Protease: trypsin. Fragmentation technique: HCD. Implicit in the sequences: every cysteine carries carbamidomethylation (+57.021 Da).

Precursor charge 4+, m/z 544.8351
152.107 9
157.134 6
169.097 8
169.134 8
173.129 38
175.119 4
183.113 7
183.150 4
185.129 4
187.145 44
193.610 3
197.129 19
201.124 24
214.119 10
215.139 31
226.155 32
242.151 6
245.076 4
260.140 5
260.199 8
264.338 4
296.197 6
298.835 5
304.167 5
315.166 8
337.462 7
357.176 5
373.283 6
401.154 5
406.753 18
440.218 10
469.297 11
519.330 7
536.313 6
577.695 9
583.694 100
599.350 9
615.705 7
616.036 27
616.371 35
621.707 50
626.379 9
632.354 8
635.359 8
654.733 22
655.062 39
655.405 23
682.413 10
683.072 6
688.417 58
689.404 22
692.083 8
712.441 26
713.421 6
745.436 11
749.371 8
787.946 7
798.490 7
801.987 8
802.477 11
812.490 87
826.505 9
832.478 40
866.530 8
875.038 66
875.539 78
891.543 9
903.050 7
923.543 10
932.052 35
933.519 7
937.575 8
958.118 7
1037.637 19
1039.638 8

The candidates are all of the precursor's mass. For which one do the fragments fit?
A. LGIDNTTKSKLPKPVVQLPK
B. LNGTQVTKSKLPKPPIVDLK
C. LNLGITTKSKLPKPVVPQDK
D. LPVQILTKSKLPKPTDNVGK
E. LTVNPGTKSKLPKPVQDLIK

Choice E (LTVNPGTKSKLPKPVQDLIK). Ion matches (b and y): 1 for A, 2 for B, 2 for C, 3 for D and 16 for E.

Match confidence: near certain
Annotation:
* 173.129 = int(TV-CO)
* 183.113 = int(TV-H2O)
* 187.145 = y3++
* 197.129 = b2-H2O
* 201.124 = int(TV)
* 214.119 = int(VN)
* 215.139 = b2
* 226.155 = int(PK)
* 260.199 = y2
* 296.197 = b3-H2O
* 315.166 = int(TVN)
* 357.176 = int(QDL)
* 373.283 = y3
* 406.753 = y7++
* 440.218 = int(PVQD)
* 519.330 = y9++
* 583.694 = y16+++
* 599.350 = y5-NH3
* 616.371 = y5
* 621.707 = y17+++
* 654.733 = y18+++
* 655.062 = y18+++ iso1
* 688.417 = y19+++
* 812.490 = y7
* 826.505 = y15++
* 866.530 = y16-NH3++
* 875.038 = y16++
* 875.539 = y16++ iso1
* 923.543 = y8-NH3
* 932.052 = y17++
* 1037.637 = y9